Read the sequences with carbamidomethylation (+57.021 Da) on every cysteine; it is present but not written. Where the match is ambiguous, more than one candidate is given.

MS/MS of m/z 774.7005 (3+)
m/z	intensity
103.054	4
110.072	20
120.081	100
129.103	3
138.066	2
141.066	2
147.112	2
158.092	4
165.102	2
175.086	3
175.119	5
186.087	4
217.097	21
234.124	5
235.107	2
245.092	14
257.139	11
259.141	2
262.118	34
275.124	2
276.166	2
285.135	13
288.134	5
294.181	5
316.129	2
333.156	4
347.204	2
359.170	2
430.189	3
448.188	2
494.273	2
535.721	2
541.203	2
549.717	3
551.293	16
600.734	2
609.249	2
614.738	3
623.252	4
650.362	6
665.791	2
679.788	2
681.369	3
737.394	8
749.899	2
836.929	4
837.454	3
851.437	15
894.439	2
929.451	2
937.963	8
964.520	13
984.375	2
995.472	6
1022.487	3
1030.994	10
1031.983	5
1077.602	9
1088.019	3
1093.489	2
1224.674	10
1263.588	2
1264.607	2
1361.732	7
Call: FNADSDSSHHFILNSVGFATR
Certainty: confident
Molecular formula: C102H148N30O33
Monoisotopic mass: 2321.0825 Da
Mass error: -1.2 ppm
Share of listed intensity explained: 82%
Protein match: Kininogen (LOC106584303, A0A1S3PBB7)
Residues: 172-192
Organism: Salmo salar
Stretches of unproven order: none
Identified fragments:
- 175.119: y1 +R
- 276.166: y2 +T
- 347.204: y3 +A
- 494.273: y4 +F
- 551.293: y5 +G
- 650.362: y6 +V
- 737.394: y7 +S
- 851.437: y8 +N
- 964.520: y9 +L
- 1077.602: y10 +I
- 1224.674: y11 +F
- 1361.732: y12 +H
- 681.369: y12^2+
- 749.899: y13^2+ +H
- 836.929: y15^2+ +SS
- 894.439: y16^2+ +D
- 937.963: y17^2+ +S
- 995.472: y18^2+ +D
- 1030.994: y19^2+ +A
- 1088.019: y20^2+ +N
- 262.118: b2 +FN
- 333.156: b3 +A
- 549.717: b10^2+
- 623.252: b11^2+ +F
- 679.788: b12^2+ +I
- 158.092: y1-17
- 259.141: y2-17
- 165.102: y3-18^2+
- 929.451: y17-17^2+
- 1022.487: y19-17^2+
- 245.092: b2-17
- 316.129: b3-17
- 541.203: b10-17^2+
- 614.738: b11-17^2+
- 234.124: a2
- 186.087: internal-NA
- 257.139: internal-HF-28
- 275.124: internal-HH
- 285.135: internal-HF
- 110.072: immonium H
- 120.081: immonium F

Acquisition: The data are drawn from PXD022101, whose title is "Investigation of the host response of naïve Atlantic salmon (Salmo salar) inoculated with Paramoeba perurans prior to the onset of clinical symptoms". Material from Salmo salar was analysed. The digest was prepared with trypsin. The peptide ions were fragmented by HCD; the mass spectrometer was Q Exactive.